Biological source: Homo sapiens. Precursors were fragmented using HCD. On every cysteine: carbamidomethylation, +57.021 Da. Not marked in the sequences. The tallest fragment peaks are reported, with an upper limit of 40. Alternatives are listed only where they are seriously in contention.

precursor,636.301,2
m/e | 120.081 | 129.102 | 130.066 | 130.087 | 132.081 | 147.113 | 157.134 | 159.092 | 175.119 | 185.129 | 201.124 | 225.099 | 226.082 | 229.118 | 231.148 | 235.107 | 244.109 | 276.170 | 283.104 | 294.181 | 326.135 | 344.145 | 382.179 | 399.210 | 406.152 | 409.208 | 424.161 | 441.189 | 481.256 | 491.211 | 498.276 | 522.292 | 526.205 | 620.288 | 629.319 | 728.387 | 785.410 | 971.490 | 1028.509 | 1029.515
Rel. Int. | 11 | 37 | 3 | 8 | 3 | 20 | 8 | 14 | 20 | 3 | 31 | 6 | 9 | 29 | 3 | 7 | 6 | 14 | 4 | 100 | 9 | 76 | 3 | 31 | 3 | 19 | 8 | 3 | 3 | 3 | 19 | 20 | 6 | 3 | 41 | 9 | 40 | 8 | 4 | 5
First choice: (+42.01)-SNGWGVMVSHR
Confidence in the match: 0.99
Modified residues: acetylation on the N-terminus | Molecular formula: C54H82N18O16S | Share of listed intensity explained: 32% | Cleavages seen: 8 of 10 | Neutral mass: 1270.587 Da | Order not fixed by the main ion series: S1-N2, S9-H10
What each peak is:
m/z 175.119: y1
m/z 399.210: y3
m/z 498.276: y4
m/z 629.319: y5
m/z 728.387: y6
m/z 785.410: y7
m/z 971.490: y8
m/z 1028.509: y9
m/z 481.256: y4-17
m/z 226.082: b2-18
m/z 283.104: b3-18
m/z 526.205: b5-18
m/z 159.092: imm. W